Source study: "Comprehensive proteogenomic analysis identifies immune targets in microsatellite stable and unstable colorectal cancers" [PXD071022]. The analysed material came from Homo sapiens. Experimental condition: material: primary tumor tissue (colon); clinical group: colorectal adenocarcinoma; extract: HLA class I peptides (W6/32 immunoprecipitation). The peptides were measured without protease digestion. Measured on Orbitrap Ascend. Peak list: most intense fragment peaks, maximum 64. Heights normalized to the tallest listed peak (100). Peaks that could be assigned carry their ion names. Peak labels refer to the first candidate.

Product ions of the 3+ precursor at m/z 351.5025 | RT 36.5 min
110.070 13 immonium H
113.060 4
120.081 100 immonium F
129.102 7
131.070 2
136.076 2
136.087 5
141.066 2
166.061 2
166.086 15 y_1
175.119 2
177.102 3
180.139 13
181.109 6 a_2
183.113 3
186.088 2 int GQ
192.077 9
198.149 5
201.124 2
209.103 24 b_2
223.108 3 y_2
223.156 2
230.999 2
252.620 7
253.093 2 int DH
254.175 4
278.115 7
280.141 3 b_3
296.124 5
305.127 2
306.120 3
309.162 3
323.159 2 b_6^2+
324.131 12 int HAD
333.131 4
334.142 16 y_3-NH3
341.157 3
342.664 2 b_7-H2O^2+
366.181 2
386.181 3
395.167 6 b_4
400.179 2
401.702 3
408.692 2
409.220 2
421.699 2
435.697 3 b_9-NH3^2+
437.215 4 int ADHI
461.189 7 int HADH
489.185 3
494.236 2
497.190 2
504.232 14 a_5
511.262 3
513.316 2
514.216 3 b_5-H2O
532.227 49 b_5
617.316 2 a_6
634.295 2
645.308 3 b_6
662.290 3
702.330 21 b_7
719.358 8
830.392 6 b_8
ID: AHADHIGQGF [99%]
Precursor error: +2.0 ppm
Share of listed intensity explained: 69%
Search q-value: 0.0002
Source protein: Lysine-specific demethylase RSBN1L (RSBN1L, Q6PCB5)
Position in protein: 570-579
Taxon: Homo sapiens
Observed mass: 1051.486 Da